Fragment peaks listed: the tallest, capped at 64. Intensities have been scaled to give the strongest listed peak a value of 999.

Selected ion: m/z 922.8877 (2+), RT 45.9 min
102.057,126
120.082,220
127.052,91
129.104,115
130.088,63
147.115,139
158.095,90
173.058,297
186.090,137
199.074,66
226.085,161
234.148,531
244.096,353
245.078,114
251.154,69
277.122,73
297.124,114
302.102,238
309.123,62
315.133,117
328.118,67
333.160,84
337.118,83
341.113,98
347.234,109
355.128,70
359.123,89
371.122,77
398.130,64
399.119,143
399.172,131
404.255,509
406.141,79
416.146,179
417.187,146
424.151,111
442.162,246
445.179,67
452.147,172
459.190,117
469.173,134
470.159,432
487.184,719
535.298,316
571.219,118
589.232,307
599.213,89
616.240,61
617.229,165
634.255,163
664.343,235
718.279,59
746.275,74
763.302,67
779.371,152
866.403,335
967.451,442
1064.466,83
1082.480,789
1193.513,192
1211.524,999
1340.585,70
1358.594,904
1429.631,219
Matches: {"GDENAFEDTSDEMGLSK": "99%"}
Modifications: none
Chemical formula: C74H113N19O34S
Error: +10.3 ppm
Matched intensity: 83%
Stretches of unproven order: G1-D2
Assigned peaks:
* 147.12 = y1 +K
* 234.15 = y2 +S
* 347.23 = y3 +L
* 404.26 = y4 +G
* 535.30 = y5 +M
* 664.34 = y6 +E
* 779.37 = y7 +D
* 866.40 = y8 +S
* 967.45 = y9 +T
* 1082.48 = y10 +D
* 1211.52 = y11 +E
* 1358.59 = y12 +F
* 1429.63 = y13 +A
* 173.06 = b2 +GD
* 302.10 = b3 +E
* 416.15 = b4 +N
* 487.18 = b5 +A
* 634.26 = b6 +F
* 763.30 = b7 +E
* 129.10 = y1-18
* 130.09 = y1-17
* 1064.47 = y10-18
* 1193.51 = y11-18
* 1340.59 = y12-18
* 399.12 = b4-17
* 469.17 = b5-18
* 470.16 = b5-17
* 616.24 = b6-18
* 617.23 = b6-17
* 746.28 = b7-17
* 459.19 = a5
* 158.10 = internal NA-28
* 186.09 = internal NA
* 226.09 = internal EN-18
* 244.10 = internal EN
* 245.08 = internal DE
* 277.12 = internal FE
* 297.12 = internal ENA-18
* 315.13 = internal ENA
* 333.16 = internal NAF
* 341.11 = internal DEN-18
* 359.12 = internal DEN
* 102.06 = imm. E
* 120.08 = imm. F

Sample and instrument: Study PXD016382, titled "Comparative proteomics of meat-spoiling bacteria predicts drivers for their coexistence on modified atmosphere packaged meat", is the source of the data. Proteins were cut into peptides with trypsin. Spectra were acquired by HCD fragmentation; the instrument was Q Exactive HF-X.